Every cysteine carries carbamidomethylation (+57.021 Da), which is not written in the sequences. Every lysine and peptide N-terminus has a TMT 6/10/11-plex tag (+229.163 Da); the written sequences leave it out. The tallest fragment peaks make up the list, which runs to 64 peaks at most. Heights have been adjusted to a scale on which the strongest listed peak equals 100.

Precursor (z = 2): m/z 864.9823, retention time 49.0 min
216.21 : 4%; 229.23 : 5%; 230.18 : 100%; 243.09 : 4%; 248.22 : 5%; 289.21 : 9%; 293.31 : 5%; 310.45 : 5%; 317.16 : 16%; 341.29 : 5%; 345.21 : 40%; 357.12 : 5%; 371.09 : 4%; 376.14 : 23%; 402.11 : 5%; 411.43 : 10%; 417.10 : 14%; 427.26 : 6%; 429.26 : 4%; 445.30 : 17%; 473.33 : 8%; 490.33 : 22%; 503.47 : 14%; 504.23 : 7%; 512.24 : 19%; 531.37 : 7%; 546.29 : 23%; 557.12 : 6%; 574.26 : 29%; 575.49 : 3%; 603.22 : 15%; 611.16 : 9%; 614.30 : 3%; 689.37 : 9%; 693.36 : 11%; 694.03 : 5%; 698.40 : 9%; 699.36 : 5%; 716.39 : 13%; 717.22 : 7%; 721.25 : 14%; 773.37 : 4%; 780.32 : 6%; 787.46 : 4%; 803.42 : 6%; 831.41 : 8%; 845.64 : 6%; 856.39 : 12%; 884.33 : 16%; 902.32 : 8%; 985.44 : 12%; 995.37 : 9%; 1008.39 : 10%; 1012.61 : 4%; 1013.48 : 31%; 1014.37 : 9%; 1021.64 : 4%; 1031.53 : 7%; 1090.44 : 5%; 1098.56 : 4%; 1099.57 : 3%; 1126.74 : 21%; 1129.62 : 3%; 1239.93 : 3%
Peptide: SQEFYELLNK, near certain, 99%
Theoretical neutral mass: 1727.9500 Da
Cleavages seen: 9 of 9
From protein: Iodotyrosine deiodinase 1 (Iyd, Q9DCX8)
Protein positions: 86-95
Organism: Mus musculus
Order not shown by the fragments: none
Fragment matches: 289.21 (a1) | 317.16 (b1) | 376.14 (y1) | 417.10 (a2) | 427.26 (b2-H2O) | 445.30 (b2) | 473.33 (y2-NH3) | 490.33 (y2) | 546.29 (a3) | 557.12 (b3-NH3) | 574.26 (b3) | 603.22 (y3) | 693.36 (a4) | 698.40 (y4-H2O) | 716.39 (y4) | 717.22 (y4 13C) | 721.25 (b4) | 845.64 (y5) | 884.33 (b5) | 985.44 (a6) | 995.37 (b6-H2O) | 1008.39 (y6) | 1013.48 (b6) | 1014.37 (b6 13C) | 1098.56 (a7) | 1126.74 (b7)

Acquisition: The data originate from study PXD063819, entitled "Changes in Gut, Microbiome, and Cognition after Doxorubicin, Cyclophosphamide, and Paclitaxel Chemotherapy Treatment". organism=Mus musculus. Proteolysis: trypsin. Measurements were performed with Orbitrap Eclipse as the instrument. Fragment m/z values are accurate only to about 0.5.